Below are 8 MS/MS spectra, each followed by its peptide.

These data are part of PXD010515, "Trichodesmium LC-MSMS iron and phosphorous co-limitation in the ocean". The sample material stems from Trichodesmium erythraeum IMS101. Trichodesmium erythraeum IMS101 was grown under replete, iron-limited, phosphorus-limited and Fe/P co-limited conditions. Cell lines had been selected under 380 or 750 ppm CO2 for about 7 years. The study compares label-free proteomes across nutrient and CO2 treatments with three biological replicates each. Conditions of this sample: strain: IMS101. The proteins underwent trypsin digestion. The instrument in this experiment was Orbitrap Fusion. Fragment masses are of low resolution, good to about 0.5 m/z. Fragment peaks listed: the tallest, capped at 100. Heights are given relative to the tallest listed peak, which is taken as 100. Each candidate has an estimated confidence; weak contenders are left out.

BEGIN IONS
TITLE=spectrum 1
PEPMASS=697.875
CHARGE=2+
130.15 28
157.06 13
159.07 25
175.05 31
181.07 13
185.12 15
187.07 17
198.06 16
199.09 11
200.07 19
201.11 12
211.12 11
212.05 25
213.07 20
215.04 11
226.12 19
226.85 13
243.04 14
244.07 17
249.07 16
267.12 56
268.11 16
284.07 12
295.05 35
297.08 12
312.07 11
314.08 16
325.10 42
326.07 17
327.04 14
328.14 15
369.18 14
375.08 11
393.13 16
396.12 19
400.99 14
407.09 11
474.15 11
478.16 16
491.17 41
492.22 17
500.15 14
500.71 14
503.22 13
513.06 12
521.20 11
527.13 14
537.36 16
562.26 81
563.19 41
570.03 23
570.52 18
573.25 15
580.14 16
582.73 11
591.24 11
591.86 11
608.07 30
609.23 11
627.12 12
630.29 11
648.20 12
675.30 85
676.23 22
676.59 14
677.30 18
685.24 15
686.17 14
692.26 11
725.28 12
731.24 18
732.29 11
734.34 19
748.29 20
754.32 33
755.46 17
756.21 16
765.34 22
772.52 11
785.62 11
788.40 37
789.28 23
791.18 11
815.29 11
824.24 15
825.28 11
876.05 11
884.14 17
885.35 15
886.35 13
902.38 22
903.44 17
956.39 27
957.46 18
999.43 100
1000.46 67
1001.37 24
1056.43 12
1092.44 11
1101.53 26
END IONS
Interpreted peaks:
157.06	y1-H2O
175.05	y1
267.12	a2
295.05	b2
396.12	b3
474.15	y4-NH3
491.17	y4
492.22	y4 13C
562.26	y5
563.19	y5 13C
675.30	y6
676.23	y6 13C
788.40	y7
789.28	y7 13C
902.38	y8
999.43	y9
1000.46	y9 13C
1101.53	b10-H2O
Candidate sequences:
* FFTPNLLASQTR	0.99
Protein's organism: Trichodesmium erythraeum

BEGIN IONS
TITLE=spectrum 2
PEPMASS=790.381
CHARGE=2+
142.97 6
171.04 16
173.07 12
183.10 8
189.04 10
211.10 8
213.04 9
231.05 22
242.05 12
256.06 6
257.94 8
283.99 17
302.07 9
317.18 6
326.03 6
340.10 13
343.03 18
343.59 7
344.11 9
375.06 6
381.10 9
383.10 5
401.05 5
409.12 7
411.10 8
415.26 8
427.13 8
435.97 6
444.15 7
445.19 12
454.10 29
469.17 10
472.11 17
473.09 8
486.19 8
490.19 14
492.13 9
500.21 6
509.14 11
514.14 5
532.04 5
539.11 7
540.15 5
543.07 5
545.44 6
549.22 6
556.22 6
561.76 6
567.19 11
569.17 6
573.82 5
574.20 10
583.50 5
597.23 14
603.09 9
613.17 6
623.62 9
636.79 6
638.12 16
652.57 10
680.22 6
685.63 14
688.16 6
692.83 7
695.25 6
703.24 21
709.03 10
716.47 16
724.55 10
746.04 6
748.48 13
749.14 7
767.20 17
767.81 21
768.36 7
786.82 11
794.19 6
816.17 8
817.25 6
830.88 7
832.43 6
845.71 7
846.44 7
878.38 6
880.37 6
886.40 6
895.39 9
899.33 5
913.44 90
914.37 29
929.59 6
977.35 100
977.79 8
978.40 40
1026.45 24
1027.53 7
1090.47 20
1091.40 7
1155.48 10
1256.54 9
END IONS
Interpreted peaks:
171.04	b2-H2O
189.04	b2
242.05	b3-H2O
343.03	b4-H2O
381.10	y3
472.11	b5-H2O
490.19	b5
492.13	y4-NH3
509.14	y4
603.09	b6
638.12	y5
749.14	y6-H2O
767.20	y6
880.37	y7
977.35	y8
1090.47	y9
1091.40	y9 13C
Candidate sequences:
* STATELPIEEQM[Oxidation]SK	0.99
Protein's organism: Trichodesmium erythraeum

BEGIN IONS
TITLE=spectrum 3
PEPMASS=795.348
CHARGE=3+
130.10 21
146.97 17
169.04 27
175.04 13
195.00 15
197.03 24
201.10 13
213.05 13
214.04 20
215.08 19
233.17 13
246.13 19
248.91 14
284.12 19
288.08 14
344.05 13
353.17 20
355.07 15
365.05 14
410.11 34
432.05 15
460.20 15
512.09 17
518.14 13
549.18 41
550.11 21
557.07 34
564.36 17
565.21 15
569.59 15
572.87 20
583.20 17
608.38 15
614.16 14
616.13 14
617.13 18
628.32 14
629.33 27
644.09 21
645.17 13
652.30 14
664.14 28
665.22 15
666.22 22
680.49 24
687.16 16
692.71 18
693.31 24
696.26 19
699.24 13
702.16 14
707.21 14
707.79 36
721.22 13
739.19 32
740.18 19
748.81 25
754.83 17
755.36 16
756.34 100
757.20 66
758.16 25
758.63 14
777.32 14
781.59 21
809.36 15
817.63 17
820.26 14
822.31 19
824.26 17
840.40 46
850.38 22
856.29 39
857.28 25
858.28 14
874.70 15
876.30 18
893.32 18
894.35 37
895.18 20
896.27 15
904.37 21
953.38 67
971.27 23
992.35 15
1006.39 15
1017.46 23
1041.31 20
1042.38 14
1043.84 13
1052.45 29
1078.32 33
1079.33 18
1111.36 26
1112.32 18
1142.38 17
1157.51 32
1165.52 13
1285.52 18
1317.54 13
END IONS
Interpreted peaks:
146.97	y1
195.00	b2
246.13	y2
549.18	y5
557.07	b5
616.13	a6
628.32	y11²⁺
644.09	b6
664.14	y6
665.22	y6 13C
707.79	y13²⁺
739.19	b7-H2O
740.18	b7-H2O 13C
856.29	b8
857.28	b8 13C
876.30	y8-H2O
894.35	y8
895.18	y8 13C
953.38	b9-H2O
971.27	b9
1041.31	y9
1142.38	y10
Candidate sequences:
* GHDC[Carbamidomethyl]SSIVDASLTM[Oxidation]VMDGDMVK	0.95
Protein's organism: Trichodesmium erythraeum

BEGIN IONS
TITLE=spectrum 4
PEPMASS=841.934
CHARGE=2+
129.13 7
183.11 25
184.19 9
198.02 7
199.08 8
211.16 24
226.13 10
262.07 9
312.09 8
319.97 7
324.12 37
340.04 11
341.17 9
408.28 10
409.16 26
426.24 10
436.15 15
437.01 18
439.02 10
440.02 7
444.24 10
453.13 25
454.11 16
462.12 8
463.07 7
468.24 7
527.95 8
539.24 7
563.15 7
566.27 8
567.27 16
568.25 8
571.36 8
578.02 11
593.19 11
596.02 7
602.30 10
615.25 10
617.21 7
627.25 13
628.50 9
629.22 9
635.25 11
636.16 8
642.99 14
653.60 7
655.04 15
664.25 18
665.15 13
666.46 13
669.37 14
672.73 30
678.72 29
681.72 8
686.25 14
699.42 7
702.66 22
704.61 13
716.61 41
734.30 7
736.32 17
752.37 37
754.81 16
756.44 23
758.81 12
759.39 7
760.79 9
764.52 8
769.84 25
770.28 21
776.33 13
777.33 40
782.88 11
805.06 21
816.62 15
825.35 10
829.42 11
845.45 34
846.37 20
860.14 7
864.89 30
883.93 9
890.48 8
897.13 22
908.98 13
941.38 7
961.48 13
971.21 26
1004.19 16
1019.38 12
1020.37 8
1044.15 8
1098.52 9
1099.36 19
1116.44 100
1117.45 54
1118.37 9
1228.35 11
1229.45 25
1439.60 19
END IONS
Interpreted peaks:
129.13	y1-H2O
262.07	y2
324.12	b3-NH3
426.24	a4
436.15	b4-H2O
437.01	b4-NH3
453.13	y8²⁺
462.12	y4
539.24	a5
563.15	y5
567.27	b5
615.25	y11²⁺
664.25	b6 or y6
759.39	y7-H2O
777.33	y7
1019.38	y9 or b9
1099.36	y10-NH3
1116.44	y10
1117.45	y10 13C
1229.45	y11
1439.60	y13
Candidate sequences:
* QDPILPNQITTEADK	0.99
Protein's organism: Trichodesmium erythraeum

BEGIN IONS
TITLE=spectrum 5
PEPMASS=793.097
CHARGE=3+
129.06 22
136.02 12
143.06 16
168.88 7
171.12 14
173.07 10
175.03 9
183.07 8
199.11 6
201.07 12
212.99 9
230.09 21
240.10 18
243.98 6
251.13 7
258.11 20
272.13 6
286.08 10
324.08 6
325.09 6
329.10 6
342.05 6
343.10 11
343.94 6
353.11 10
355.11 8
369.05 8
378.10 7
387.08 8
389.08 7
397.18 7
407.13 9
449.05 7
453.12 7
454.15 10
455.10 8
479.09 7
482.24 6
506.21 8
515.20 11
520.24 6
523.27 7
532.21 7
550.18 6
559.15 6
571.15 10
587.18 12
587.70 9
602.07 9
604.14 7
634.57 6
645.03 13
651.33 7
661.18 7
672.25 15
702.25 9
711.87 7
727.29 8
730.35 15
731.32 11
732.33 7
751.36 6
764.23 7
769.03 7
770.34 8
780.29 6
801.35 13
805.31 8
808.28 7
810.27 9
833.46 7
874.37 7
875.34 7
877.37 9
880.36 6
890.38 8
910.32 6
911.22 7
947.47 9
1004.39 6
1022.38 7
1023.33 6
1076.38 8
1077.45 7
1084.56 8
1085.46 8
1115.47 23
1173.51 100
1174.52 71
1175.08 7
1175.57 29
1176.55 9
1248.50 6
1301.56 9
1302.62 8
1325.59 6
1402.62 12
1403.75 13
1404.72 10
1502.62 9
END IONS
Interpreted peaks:
136.02	imm(Y)
143.06	a2
171.12	b2
175.03	y1
230.09	a3
240.10	b3-H2O
258.11	b3
343.10	a4
353.11	b4-H2O
454.15	y4-H2O
587.18	y10²⁺
672.25	y6
702.25	y12²⁺
751.36	y13²⁺
801.35	y7
890.38	y15²⁺
947.47	a10
1173.51	y10
1174.52	y10 13C
1301.56	y11 or b13
1402.62	y12
1403.75	y12 13C
Candidate sequences:
* GLSLGAVDYVTKPFQEAELIAR	0.99
Protein's organism: Trichodesmium erythraeum

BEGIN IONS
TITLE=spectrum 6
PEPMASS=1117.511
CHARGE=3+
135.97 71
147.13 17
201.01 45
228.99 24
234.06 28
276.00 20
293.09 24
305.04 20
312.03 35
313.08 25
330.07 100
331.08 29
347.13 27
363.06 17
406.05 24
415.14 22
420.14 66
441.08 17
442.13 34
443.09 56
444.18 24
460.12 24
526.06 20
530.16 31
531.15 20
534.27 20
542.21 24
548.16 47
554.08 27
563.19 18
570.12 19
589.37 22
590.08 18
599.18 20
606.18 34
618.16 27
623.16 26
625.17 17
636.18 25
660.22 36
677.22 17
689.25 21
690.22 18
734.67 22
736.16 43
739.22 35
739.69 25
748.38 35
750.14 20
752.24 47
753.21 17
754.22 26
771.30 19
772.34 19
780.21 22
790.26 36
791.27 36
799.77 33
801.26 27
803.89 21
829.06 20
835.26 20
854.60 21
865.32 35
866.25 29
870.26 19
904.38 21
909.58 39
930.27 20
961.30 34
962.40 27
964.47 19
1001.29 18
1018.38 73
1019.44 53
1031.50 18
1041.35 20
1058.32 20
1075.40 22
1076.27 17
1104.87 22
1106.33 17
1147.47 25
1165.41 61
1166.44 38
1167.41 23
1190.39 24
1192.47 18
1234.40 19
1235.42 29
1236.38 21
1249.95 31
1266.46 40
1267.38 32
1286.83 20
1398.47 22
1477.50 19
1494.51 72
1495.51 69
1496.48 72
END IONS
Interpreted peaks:
135.97	imm(Y)
147.13	y1
234.06	y2
276.00	b2
305.04	y3
347.13	b3
420.14	y4
442.13	b4-H2O
443.09	b4-NH3
460.12	b4
548.16	y5
606.18	b5-NH3
623.16	b5
660.22	y6-NH3
677.22	y6
752.24	b6
753.21	b6 13C
772.34	y7-H2O or b13²⁺
790.26	y7
865.32	b7
904.38	y8 or y17²⁺
961.30	y9
962.40	y9 13C
1018.38	y10
1019.44	y10 13C
1147.47	y11-H2O
1165.41	y11
1166.44	y11 13C
1234.40	b11-H2O or y23-H2O²⁺
1235.42	b11-NH3
1236.38	b11-NH3 13C
1266.46	y12
1267.38	y12 13C
1398.47	b12-NH3
1494.51	y14
1495.51	y14 13C
Candidate sequences:
* QM[Oxidation]ALYEINDTGYQALEPMTFGGNLEQDASK	0.99
Protein's organism: Trichodesmium erythraeum

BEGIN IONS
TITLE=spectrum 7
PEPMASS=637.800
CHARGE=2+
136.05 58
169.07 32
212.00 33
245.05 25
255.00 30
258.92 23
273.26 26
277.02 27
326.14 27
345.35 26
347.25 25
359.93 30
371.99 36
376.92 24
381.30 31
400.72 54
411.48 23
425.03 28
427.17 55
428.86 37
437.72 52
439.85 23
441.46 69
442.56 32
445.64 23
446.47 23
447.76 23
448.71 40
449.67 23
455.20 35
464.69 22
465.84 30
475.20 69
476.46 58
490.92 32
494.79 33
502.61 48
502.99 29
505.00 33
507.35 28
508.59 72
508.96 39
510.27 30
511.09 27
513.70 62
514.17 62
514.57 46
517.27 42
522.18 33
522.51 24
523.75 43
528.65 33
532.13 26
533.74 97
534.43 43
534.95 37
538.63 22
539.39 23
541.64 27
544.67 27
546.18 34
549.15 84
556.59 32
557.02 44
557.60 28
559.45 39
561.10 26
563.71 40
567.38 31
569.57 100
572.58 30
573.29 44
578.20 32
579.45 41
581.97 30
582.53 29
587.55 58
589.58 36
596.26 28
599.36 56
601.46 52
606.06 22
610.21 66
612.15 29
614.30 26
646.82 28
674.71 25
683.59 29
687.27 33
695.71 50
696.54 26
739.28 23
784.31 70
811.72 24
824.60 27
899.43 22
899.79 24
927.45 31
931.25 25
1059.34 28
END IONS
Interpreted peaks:
258.92	b2-H2O
277.02	b2
347.25	y3
476.46	y4
573.29	y5
687.27	y6
784.31	y7
899.43	y8
Candidate sequences:
* M[Oxidation]EVDPNPETVK	0.90
Protein's organism: Trichodesmium erythraeum

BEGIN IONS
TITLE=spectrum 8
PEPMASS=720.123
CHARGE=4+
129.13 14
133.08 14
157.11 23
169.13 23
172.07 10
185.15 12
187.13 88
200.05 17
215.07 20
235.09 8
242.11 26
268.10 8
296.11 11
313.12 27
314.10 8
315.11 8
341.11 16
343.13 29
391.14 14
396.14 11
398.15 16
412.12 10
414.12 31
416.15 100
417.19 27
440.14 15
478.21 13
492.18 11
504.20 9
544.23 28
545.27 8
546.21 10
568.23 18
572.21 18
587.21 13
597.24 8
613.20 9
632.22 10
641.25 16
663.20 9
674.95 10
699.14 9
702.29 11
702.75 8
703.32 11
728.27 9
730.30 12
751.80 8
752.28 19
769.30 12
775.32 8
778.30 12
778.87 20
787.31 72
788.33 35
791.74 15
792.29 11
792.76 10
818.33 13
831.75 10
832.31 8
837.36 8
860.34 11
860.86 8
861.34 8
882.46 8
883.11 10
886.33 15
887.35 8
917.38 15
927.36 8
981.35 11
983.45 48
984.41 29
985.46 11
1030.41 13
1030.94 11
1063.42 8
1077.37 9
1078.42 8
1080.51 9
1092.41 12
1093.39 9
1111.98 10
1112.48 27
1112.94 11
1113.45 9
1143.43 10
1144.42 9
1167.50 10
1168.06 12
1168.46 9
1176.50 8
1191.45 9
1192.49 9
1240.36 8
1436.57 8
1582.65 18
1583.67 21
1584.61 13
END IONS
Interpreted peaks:
187.13	a2
215.07	b2
315.11	a3
343.13	b3
396.14	b4-H2O
398.15	y4-H2O
414.12	b4
416.15	y4
417.19	y4 13C
492.18	y9²⁺
544.23	y5
545.27	y5 13C
572.21	y10²⁺
730.30	y6
769.30	y7-H2O
787.31	y7
788.33	y7 13C
791.74	y14²⁺
818.33	b7 or b14²⁺
860.34	y15²⁺
886.33	y8
887.35	y8 13C
917.38	b8 or y16²⁺
983.45	y9
984.41	y9 13C
1030.41	y18²⁺
1112.48	y19²⁺
1143.43	y10
1144.42	y10 13C
1176.50	y20²⁺
1582.65	y14
1583.67	y14 13C
Candidate sequences:
* TLQAIQYVQIHPNEVC[Carbamidomethyl]PVGWKPGDK	0.99
Protein's organism: Trichodesmium erythraeum